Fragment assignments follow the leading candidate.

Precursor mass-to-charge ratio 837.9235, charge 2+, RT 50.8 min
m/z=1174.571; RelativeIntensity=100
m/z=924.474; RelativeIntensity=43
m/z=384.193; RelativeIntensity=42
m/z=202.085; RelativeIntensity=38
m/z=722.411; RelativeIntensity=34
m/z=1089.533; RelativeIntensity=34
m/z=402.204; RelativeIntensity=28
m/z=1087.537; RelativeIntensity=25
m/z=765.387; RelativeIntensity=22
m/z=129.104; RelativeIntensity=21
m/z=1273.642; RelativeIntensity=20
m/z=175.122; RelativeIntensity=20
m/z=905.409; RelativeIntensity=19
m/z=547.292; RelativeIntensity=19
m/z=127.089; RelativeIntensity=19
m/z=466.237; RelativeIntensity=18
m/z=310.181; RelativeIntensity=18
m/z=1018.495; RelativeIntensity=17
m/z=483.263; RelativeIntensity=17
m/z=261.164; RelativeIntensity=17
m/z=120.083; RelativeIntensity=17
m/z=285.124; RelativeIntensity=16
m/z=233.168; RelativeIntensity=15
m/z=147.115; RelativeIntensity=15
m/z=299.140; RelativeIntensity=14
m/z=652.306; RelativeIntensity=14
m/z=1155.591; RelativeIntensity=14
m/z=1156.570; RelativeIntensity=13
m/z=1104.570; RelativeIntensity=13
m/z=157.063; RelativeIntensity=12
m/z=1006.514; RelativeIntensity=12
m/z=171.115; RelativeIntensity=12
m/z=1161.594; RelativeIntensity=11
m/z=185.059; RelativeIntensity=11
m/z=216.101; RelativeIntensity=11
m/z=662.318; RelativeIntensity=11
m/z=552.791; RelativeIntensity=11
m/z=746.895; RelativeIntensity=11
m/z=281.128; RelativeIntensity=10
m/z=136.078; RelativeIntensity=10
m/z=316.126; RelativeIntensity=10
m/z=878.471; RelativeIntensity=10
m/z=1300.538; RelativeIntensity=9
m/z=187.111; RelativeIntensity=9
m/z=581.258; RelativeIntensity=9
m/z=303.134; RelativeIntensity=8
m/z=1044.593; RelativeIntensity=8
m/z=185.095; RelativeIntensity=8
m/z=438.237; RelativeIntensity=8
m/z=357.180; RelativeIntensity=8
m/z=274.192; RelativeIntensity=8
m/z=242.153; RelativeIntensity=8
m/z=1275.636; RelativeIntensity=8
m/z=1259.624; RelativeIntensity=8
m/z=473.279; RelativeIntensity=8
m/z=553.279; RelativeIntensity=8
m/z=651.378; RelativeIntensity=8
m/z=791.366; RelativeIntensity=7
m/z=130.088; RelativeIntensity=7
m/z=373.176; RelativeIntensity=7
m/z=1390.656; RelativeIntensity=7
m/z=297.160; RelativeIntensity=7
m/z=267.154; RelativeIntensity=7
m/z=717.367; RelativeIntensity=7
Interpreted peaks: 175.122 = y1; 274.192 = y2; 651.378 = y5; 722.411 = y6; 924.474 = y8; 1087.537 = y9; 1174.571 = y10; 1273.642 = y11; 187.111 = b2; 402.204 = b4; 1156.570 = y10-H2O; 384.193 = b4-H2O; 483.263 = b5-H2O; 285.124 = internal SNT-H2O; 303.134 = internal SNT; 120.083 = imm(F); 136.078 = imm(Y)
Candidate sequences:
* VSNTVSYSN(deam)AFMVVR, very strong
Elemental formula: C73H115N19O24S; Monoisotopic mass: 1673.8083 Da; Precursor mass error: +14.4 ppm; Explained intensity: 41%; Cleavages seen: 9 of 14; Measured neutral mass: 1673.832 Da; Stretches of unproven order: V1-S2, N3-T4, S8-N9, F11-V13

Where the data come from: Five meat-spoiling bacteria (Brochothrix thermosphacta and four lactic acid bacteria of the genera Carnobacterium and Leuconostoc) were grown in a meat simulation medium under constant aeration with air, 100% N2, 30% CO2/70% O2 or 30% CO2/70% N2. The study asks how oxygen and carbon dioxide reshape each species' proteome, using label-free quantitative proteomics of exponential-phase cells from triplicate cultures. Cleaved with trypsin. Recorded with HCD fragmentation (instrument: Q Exactive HF-X).